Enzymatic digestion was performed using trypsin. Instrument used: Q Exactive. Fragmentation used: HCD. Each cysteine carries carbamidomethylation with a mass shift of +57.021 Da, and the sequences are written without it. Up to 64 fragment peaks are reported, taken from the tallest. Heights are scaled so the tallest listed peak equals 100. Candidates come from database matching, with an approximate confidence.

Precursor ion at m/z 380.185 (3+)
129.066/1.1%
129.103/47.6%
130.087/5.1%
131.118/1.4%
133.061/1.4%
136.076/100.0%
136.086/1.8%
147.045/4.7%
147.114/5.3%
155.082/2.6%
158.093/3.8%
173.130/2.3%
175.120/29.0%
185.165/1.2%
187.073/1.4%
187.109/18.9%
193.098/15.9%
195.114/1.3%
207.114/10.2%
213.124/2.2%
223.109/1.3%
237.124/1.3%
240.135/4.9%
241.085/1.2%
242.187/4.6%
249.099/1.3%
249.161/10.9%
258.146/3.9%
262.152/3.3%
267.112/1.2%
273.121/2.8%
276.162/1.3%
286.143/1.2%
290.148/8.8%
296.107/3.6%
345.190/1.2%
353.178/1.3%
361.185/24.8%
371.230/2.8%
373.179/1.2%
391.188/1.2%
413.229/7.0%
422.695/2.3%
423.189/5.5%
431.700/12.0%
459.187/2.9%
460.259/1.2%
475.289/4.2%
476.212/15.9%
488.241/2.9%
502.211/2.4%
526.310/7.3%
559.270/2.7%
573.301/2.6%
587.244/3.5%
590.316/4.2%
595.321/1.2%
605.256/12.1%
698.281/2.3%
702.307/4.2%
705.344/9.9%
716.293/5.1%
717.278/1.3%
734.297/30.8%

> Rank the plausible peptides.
{"YLKEEDAN[Deamidated]R": "99%"}

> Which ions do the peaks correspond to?
imm Y 136.076
y1-17 158.093
y1 175.120
int(DA) 187.073
int(KE-18) 240.135
int(LK) 242.187
a2 249.161
int(KE) 258.146
y2-17 273.121
y2 290.148
y3 361.185
int(LKE) 371.230
y7-18(2+) 422.695
y7-17(2+) 423.189
y7(2+) 431.700
y4-17 459.187
y4 476.212
y8(2+) 488.241
y5-18 587.244
y5 605.256
y6-18 716.293
y6-17 717.278
y6 734.297